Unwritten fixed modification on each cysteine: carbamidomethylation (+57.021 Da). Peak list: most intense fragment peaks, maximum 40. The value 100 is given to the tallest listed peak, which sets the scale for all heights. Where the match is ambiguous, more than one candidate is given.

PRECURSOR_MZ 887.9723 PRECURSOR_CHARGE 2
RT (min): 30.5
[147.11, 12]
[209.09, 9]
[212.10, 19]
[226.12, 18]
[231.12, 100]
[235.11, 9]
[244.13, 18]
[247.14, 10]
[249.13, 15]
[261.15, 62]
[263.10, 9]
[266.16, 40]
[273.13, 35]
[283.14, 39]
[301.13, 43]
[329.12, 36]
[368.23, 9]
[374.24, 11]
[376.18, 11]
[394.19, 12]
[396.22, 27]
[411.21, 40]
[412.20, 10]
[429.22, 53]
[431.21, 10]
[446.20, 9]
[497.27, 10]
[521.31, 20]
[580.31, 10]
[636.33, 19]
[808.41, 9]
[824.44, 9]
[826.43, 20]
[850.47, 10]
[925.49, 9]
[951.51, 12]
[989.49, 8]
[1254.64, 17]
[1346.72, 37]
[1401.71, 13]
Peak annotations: [(147.11, "y1"), (212.10, "internal PN"), (235.11, "internal DF-CO"), (244.13, "y2-NH3"), (249.13, "b2-NH3"), (261.15, "y2"), (263.10, "internal DF"), (266.16, "b2"), (273.13, "internal HY-CO"), (283.14, "internal PNA"), (301.13, "internal HY"), (374.24, "y3"), (376.18, "internal IDF"), (396.22, "internal PNAL"), (411.21, "b3-H2O"), (412.20, "b3-NH3"), (429.22, "b3"), (431.21, "internal TTID"), (446.20, "internal YPNA"), (497.27, "internal PNALT"), (521.31, "y4"), (636.33, "y5"), (824.44, "b7"), (850.47, "y7"), (925.49, "b8"), (951.51, "y8"), (1254.64, "b11"), (1346.72, "y12"), (1401.71, "b12")]
Possible identities:
- KHYPNALTTIDFINK: 99%
Modifications: none
Chemical formula: C82H127N21O23
Theoretical neutral mass: 1773.9414 Da
Error: -6.4 ppm
Share of listed intensity explained: 72%
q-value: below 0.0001
Observed mass: 1773.930 Da

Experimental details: Species of origin: Flavobacterium johnsoniae UW101. The sample: strain: UW101; material: soluble fraction; extract: SDS-PAGE gel bands, trypsin digest. The proteins underwent trypsin digestion. Note that the instrument was Orbitrap Fusion Lumos.